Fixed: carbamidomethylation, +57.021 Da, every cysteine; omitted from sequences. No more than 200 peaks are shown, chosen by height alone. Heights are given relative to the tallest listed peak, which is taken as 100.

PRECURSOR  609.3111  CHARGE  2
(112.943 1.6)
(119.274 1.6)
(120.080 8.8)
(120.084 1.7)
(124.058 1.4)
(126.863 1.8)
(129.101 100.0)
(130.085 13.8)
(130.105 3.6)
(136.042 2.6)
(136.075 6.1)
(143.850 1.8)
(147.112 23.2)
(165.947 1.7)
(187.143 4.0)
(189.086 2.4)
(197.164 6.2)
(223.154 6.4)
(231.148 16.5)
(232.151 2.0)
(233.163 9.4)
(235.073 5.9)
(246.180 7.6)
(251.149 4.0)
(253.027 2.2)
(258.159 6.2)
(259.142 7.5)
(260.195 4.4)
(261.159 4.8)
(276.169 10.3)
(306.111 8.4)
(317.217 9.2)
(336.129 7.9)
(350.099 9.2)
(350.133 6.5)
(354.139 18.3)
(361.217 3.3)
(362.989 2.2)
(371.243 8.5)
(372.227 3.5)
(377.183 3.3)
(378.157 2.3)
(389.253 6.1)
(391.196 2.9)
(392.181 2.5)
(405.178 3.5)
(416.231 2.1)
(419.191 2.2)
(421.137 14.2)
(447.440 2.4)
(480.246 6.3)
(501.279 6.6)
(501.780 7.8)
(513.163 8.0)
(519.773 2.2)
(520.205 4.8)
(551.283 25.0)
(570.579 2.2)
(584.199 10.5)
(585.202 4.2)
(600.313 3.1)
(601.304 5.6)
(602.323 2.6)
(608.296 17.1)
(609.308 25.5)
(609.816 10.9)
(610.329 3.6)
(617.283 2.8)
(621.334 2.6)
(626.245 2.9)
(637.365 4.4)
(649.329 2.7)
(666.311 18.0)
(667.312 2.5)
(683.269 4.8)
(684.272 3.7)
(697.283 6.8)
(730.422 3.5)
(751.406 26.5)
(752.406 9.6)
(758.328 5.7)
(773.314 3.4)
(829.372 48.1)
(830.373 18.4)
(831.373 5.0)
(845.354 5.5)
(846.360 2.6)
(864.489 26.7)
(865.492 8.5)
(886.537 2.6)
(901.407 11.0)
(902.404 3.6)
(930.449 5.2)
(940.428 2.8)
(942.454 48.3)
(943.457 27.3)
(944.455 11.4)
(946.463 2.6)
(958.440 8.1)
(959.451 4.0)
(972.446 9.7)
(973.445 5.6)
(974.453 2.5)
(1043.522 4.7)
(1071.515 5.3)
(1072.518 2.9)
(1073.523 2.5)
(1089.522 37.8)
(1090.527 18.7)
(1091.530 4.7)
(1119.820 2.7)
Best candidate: KFIYDAM(+31.99)AVK
Probability correct: 90%
Chemical formula: C56H88N12O16S
Monoisotopic mass: 1216.6162 Da
Precursor mass error: -7.0 ppm
Explained intensity: 66%
Bond coverage: 9 of 9
Protein match: Aminopeptidase N-like protein (Fjoh_1773, A5FJ10)
Taxon: Flavobacterium johnsoniae
Fragment annotation: 120.080 = imm F, 129.101 = y1-H2O, 130.085 = y1-NH3, 130.105 = y1-H2O 13C, 136.075 = imm Y, 147.112 = y1, 233.163 = internal FI-CO, 235.073 = internal AM(+31.99), 246.180 = y2, 258.159 = b2-H2O, 259.142 = b2-NH3, 261.159 = internal FI, 276.169 = b2, 306.111 = internal AM(+31.99)A, 317.217 = y3, 350.099 = internal DAM(+31.99), 350.133 = internal YDA, 371.243 = b3-H2O, 372.227 = b3-NH3, 389.253 = b3, 392.181 = internal IYD, 405.178 = internal AM(+31.99)AV, 421.137 = internal DAM(+31.99)A, 480.246 = y4, 513.163 = internal YDAM(+31.99), 551.283 = y5, 600.313 = p-H2O++, 609.308 = p++, 649.329 = b5-H2O, 666.311 = y6, 667.312 = y6 13C, 829.372 = y7, 830.373 = y7 13C, 831.373 = y7 13C2, 901.407 = b7, 902.404 = b7 13C, 942.454 = y8, 943.457 = y8 13C, 944.455 = a8, 972.446 = b8, 973.445 = b8 13C, 974.453 = b8 13C2, 1043.522 = a9, 1071.515 = b9, 1072.518 = b9 13C, 1073.523 = b9 13C2, 1089.522 = y9, 1090.527 = y9 13C, 1091.530 = y9 13C2

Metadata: The origin of the sample is Flavobacterium johnsoniae UW101. Recorded for this sample: strain: UW101; material: soluble fraction; extract: SDS-PAGE gel bands, trypsin digest. The enzyme used for digestion was trypsin. MS used: Orbitrap Fusion Lumos.